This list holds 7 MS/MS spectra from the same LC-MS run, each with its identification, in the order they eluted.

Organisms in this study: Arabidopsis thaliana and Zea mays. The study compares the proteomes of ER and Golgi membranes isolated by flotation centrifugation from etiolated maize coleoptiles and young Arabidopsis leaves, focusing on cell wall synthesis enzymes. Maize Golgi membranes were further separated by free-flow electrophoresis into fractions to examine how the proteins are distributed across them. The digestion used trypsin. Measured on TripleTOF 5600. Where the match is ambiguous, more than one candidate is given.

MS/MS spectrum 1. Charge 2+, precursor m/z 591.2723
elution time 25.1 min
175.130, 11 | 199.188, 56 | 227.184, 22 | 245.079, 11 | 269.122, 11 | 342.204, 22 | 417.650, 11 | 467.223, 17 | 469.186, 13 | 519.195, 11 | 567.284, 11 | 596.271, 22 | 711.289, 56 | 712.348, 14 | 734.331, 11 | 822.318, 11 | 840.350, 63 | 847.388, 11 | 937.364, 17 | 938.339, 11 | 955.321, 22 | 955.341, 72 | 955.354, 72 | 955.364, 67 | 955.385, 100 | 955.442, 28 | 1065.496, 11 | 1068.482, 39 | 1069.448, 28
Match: LLDEDEYER (99%)
Precursor error: +4.4 ppm
Bonds covered: 6 of 8
Ions assigned: 955.364 [y7], 840.350 [y6], 199.188 [a2], 711.289 [y5], 1068.482 [y8], 342.204 [b3], 227.184 [b2], 596.271 [y4], 467.223 [y3], 937.364 [y7-H2O], 469.186 [y7-H2O^2+], 245.079 [internal DE], 822.318 [y6-H2O], 938.339 [y7-NH3]

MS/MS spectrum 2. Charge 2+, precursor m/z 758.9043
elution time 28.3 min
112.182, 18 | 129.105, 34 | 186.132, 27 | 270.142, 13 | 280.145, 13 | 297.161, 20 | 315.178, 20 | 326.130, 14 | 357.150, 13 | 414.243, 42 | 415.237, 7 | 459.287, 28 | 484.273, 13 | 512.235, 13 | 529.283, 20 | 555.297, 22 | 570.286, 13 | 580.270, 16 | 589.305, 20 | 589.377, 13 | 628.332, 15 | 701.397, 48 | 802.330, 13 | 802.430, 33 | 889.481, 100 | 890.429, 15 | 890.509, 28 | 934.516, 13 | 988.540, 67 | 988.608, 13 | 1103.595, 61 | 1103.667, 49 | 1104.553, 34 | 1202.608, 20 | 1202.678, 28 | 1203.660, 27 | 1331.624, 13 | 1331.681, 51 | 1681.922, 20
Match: GKEVDVSTLEAGGVR (99%)
Precursor error: +3.1 ppm
Bonds covered: 7 of 14
Ions assigned: 889.481 [y9], 988.540 [y10], 1103.595 [y11], 1331.681 [y13], 701.397 [y7], 414.243 [b4], 802.430 [y8], 315.178 [b3], 297.161 [b3-H2O], 529.283 [b5], 1202.608 [y12], 628.332 [b6], 512.235 [b5-NH3], 570.286 [y6-H2O]

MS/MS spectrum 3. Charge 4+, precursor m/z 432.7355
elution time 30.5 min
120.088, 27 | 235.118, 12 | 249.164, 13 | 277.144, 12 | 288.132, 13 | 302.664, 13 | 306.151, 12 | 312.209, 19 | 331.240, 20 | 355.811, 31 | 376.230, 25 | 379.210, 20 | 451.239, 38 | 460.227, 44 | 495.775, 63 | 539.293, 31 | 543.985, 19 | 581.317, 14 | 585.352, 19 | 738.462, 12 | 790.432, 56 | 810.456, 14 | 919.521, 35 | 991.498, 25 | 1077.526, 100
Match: VKYLFSAESVASDRR (90%)
Precursor error: +7.3 ppm
Bonds covered: 4 of 14
Ions assigned: 1077.526 [y10], 790.432 [y7], 460.227 [y8^2+], 451.239 [y8-H2O^2+], 302.664 [y5^2+]

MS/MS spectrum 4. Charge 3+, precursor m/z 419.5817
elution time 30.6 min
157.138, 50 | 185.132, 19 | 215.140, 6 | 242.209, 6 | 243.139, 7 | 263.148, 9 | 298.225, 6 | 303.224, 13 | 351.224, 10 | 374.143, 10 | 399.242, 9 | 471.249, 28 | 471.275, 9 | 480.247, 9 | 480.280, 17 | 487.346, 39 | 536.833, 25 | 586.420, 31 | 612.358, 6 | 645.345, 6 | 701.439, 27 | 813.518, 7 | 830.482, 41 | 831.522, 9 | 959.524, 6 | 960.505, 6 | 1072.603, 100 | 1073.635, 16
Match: ALLEEDVALKR (99%)
Precursor error: +7.7 ppm
Bonds covered: 7 of 10
Ions assigned: 1072.603 [y9], 157.138 [a2], 830.482 [y7], 487.346 [y4], 586.420 [y5], 471.249 [y8-H2O^2+], 701.439 [y6], 185.132 [b2], 303.224 [y2], 351.224 [y6^2+], 480.247 [y8^2+], 243.139 [internal LE], 215.140 [internal LE-CO], 298.225 [b3], 959.524 [y8]

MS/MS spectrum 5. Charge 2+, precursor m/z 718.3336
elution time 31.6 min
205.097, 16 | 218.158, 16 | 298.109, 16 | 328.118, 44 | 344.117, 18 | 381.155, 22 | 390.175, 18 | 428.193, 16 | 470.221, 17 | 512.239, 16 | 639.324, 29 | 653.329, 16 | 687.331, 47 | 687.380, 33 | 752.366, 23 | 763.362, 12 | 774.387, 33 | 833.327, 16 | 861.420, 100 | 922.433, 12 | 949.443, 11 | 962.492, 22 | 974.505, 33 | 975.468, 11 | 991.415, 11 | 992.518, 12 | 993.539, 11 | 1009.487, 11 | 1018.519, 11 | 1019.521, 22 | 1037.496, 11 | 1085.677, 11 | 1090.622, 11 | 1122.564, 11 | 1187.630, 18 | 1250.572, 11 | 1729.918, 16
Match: GQEM(ox)ISSPWDAAK (99%)
Precursor error: +5.4 ppm
Bonds covered: 6 of 12
Ions assigned: 861.420 [y8], 687.331 [y6], 774.387 [y7], 974.505 [y9], 390.175 [internal EM(ox)I], 218.158 [y2], 298.109 [b3-NH3], 1250.572 [y11]

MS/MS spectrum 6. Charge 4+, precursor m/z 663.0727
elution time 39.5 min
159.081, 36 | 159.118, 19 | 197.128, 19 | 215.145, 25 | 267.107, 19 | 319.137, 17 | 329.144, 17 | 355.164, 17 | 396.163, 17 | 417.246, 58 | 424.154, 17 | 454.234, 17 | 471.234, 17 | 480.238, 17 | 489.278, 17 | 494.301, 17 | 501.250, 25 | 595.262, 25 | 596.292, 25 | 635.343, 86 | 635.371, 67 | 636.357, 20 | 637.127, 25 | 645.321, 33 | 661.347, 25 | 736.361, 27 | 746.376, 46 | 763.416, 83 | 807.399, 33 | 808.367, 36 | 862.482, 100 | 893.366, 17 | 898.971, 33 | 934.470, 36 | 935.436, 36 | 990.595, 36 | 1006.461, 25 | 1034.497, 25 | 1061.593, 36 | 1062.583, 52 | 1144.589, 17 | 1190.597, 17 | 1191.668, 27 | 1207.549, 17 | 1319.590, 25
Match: DALTM(ox)SFAPKDEHEAQVQFALER (90%)
Precursor error: +2.9 ppm
Bonds covered: 8 of 22
Ions assigned: 862.482 [y7], 635.343 [y5], 763.416 [y6], 417.246 [y3], 746.376 [y6-NH3], 1061.593 [y9], 159.081 [a2], 934.470 [y16^2+], 935.436 [b17-NH3^2+], 898.971 [y15^2+], 636.357 [y5 M+1], 267.107 [internal EH], 329.144 [internal EAQ], 1190.597 [y10]

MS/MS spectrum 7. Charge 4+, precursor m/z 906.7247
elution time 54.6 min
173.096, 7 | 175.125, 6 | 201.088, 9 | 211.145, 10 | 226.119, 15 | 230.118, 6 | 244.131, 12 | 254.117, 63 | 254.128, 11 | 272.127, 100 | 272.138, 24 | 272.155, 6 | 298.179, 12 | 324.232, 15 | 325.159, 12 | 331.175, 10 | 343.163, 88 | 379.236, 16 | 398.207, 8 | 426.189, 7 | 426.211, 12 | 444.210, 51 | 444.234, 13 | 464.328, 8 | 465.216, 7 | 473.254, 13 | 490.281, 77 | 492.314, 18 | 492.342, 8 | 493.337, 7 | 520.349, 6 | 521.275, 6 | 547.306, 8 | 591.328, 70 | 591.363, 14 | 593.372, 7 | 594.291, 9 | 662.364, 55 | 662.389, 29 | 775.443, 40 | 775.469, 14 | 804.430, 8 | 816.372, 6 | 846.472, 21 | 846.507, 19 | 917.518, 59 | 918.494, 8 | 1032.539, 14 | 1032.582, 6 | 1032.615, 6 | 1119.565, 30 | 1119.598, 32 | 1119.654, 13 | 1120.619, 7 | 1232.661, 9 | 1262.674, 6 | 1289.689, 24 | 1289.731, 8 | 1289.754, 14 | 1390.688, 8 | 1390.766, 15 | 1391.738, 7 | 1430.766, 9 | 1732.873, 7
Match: (ac)-ASAATPAPLLPVTSTAAGGGSAPSSATGLSDAALATPAFR (90%)
Precursor error: +6.0 ppm
Bonds covered: 18 of 39
Ions assigned: 272.127 [b3], 343.163 [b4], 490.281 [y4], 591.328 [y5], 254.117 [b3-H2O], 917.518 [y9], 662.364 [y6], 444.210 [b5], 775.443 [y7], 1119.565 [y11], 1289.689 [y13], 846.472 [y8], 492.314 [internal PAPLL], 379.236 [y7-H2O^2+], 1390.766 [y14], 324.232 [internal PLL], 1032.539 [y10], 473.254 [y4-NH3], 244.131 [a3], 325.159 [b4-H2O], 298.179 [internal PVT], 211.145 [internal PL], 1232.661 [b13], 201.088 [b2], 594.291 [b7-H2O], 804.430 [b9-H2O], 1732.873 [y18], 426.189 [b5-H2O], 173.096 [a2], 230.118 [internal SAA], 1032.582 [b11], 520.349 [internal PLLPV], 175.125 [y1]